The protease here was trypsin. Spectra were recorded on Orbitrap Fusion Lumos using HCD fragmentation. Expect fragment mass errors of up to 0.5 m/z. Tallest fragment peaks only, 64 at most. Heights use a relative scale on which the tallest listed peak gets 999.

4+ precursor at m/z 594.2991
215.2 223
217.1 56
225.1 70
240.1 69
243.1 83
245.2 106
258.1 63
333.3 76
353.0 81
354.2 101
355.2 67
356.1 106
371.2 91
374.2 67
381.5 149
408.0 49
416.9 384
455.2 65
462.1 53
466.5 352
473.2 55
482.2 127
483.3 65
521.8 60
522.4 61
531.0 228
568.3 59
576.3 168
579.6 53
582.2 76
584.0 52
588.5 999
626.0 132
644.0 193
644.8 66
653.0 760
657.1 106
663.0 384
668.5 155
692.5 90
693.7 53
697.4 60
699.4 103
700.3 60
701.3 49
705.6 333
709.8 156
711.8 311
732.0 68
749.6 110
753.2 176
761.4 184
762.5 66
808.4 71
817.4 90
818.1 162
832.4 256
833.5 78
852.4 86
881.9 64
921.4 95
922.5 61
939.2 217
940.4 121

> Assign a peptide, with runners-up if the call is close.
ELEQLKESIEDEVAGKNEASR
P(correct): 0.99

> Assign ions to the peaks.
- 215.2: a2
- 225.1: b2-H2O
- 243.1: b2
- 245.2: y2-NH3
- 333.3: y3
- 354.2: b3-H2O or y10+++
- 371.2: b6++
- 381.5: y7++
- 416.9: y8++
- 462.1: y4
- 466.5: y9++
- 482.2: b4-H2O
- 531.0: y10++
- 576.3: y5
- 588.5: y11++
- 626.0: y17+++
- 644.0: y12-H2O++
- 653.0: y12++
- 668.5: y18+++
- 709.8: y13++
- 711.8: y19+++
- 753.2: y14++
- 761.4: y7
- 762.5: y7 M+1
- 817.4: y15++
- 832.4: y8
- 833.5: y8 M+1
- 852.4: b7-H2O